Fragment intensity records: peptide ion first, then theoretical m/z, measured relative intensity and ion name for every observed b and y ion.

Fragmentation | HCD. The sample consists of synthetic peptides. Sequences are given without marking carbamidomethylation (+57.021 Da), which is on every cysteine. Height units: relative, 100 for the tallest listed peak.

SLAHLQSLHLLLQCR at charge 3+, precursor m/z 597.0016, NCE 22
494.2722 100% (b9 2+)
550.8142 100% (b10 2+)
607.3562 50% (b11 2+)
689.3763 50% (y5)
794.9407 100% (y13 2+)

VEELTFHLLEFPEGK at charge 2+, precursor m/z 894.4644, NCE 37
147.1128 11% (y1)
204.1343 75% (y2)
229.1183 68% (b2)
333.1768 13% (y3)
358.1609 38% (b3)
430.2296 100% (y4)
535.2875 5% (y9 2+)
572.2926 6% (b5)
577.2980 32% (y5)
659.3455 1% (y11 2+)
706.3406 8% (y6)
719.3610 5% (b6)
819.4247 14% (y7)
856.4199 25% (b7)
932.5088 13% (y8)
969.5040 21% (b8)
1069.5676 11% (y9)
1082.5880 11% (b9)
1211.6306 13% (b10)
1216.6361 4% (y10)
1317.6837 3% (y11)
1358.6991 4% (b11)

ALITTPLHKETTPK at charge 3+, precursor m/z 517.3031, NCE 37
147.1128 9% (y1)
185.1284 54% (b2)
244.1656 69% (y2)
298.2125 3% (b3)
345.2133 6% (y3)
420.7323 35% (y7 2+)
446.2609 8% (y4)
477.2744 10% (y8 2+)
525.8007 100% (y9 2+)
575.3035 13% (y5)
576.3246 29% (y10 2+)
626.8484 21% (y11 2+)
683.3904 16% (y12 2+)
703.3985 22% (y6)
840.4574 29% (y7)
953.5414 8% (y8)
1050.5942 32% (y9)
1151.6418 5% (y10)
1252.6896 2% (y11)

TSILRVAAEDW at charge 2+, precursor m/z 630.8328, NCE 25
189.0870 12% (b2)
205.0972 100% (y1)
320.1241 74% (y2)
371.2345 1% (b7 2+)
406.7531 2% (b8 2+)
415.2551 2% (b4)
449.1667 8% (y3)
520.2038 14% (y4)
528.7878 10% (b10 2+)
536.7929 2% (y9 2+)
571.3562 9% (b5)
591.2409 4% (y5)
670.4246 9% (b6)
690.3093 2% (y6)
741.4617 34% (b7)
812.4988 23% (b8)
846.4105 8% (y7)
941.5414 41% (b9)
959.4945 13% (y8)
1056.5684 63% (b10)
1072.5786 7% (y9)
1159.6106 1% (y10)

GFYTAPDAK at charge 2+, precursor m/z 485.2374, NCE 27
147.1128 3% (y1)
205.0972 38% (b2)
218.1499 36% (y2)
333.1768 3% (y3)
368.1605 9% (b3)
383.1925 25% (y7 2+)
430.2296 64% (y4)
469.2082 4% (b4)
501.2667 59% (y5)
540.2453 1% (b5)
602.3144 100% (y6)
765.3777 91% (y7)

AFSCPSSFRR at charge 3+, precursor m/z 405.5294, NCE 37
175.1190 94% (y1)
219.1128 16% (b2)
239.6479 2% (y3 2+)
283.1639 5% (y4 2+)
306.1448 1% (b3)
326.6799 8% (y5 2+)
331.2201 3% (y2)
375.2063 100% (y6 2+)
455.2216 32% (y7 2+)
498.7376 60% (y8 2+)
565.3205 7% (y4)
572.2719 8% (y9 2+)
652.3525 12% (y5)
749.4053 27% (y6)

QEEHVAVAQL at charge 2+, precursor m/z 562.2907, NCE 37
132.1019 43% (y1)
258.1085 7% (b2)
260.1605 13% (y2)
312.1428 16% (b5 2+)
331.1976 2% (y3)
347.6614 29% (b6 2+)
387.1510 9% (b3)
397.1956 6% (b7 2+)
524.2100 51% (b4)
623.2784 50% (b5)
694.3155 100% (b6)
793.3839 40% (b7)
864.4210 21% (b8)
992.4796 2% (b9)

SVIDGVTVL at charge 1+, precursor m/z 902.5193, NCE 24
187.1077 4% (b2)
300.1918 6% (b3)
332.2180 8% (y3)
415.2187 9% (b4)
431.2864 4% (y4)
472.2402 38% (b5)
488.3079 8% (y5)
571.3086 100% (b6)
603.3348 13% (y6)
672.3563 79% (b7)
716.4189 15% (y7)
771.4247 66% (b8)

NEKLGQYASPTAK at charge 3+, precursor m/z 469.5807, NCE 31
147.1128 9% (y1)
208.6288 11% (y4 2+)
218.1499 16% (y2)
243.1396 3% (b4 2+)
244.0928 10% (b2)
252.1448 9% (y5 2+)
319.1976 12% (y3)
335.6796 3% (b6 2+)
369.1951 4% (y7 2+)
372.1878 3% (b3)
416.2504 78% (y4)
485.2718 16% (b4)
503.2824 100% (y5)
518.2771 2% (y10 2+)
542.2933 7% (b5)
574.3195 84% (y6)
582.3246 23% (y11 2+)
595.2960 2% (b11 2+)
646.8459 11% (y12 2+)
670.3519 23% (b6)
737.3828 43% (y7)
833.4152 5% (b7)
865.4414 2% (y8)
904.4523 2% (b8)
922.4629 9% (y9)
1035.5470 4% (y10)

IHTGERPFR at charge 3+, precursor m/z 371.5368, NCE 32
175.1190 17% (y1)
210.1237 3% (y3 2+)
251.1503 16% (b2)
288.1743 10% (y4 2+)
322.1874 1% (y2)
352.6956 1% (y5 2+)
381.2063 20% (y6 2+)
419.2401 29% (y3)
431.7301 100% (y7 2+)
500.2596 29% (y8 2+)
761.4053 1% (y6)

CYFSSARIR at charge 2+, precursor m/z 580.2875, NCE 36
175.1190 100% (y1)
288.2030 9% (y2)
324.1013 75% (b2)
345.2063 15% (y6 2+)
418.7405 14% (y7 2+)
471.1697 15% (b3)
500.2722 12% (y8 2+)
689.4053 54% (y6)
836.4737 53% (y7)
872.3719 32% (b7)

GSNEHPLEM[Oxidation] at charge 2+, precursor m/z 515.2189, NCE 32
145.0608 11% (b2)
166.0532 100% (y1)
263.1062 6% (b5 2+)
295.0958 12% (y2)
408.1799 4% (y3)
505.2327 31% (y4)
525.2052 31% (b5)
622.2579 7% (b6)
642.2916 7% (y5)
735.3420 19% (b7)
771.3342 4% (y6)
864.3846 26% (b8)
885.3771 13% (y7)

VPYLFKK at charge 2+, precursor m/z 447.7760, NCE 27
147.1128 4% (y1)
197.1284 6% (b2)
275.2078 1% (y2)
349.7154 3% (y5 2+)
398.2418 100% (y6 2+)
422.2762 4% (y3)
473.2758 1% (b4)
535.3602 9% (y4)
620.3442 1% (b5)
698.4236 22% (y5)
748.4392 2% (b6)
795.4763 30% (y6)

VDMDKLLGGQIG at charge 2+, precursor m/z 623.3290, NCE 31
189.1234 77% (y2)
215.1026 59% (b2)
431.2249 6% (y5)
461.1701 9% (b4)
465.2417 7% (b9 2+)
529.2710 20% (b10 2+)
544.3090 6% (y6)
589.2650 11% (b5)
657.3930 6% (y7)
702.3491 30% (b6)
815.4332 53% (b7)
872.4546 10% (b8)
900.5149 11% (y9)
929.4761 15% (b9)
1031.5554 22% (y10)
1057.5347 100% (b10)
1146.5823 13% (y11)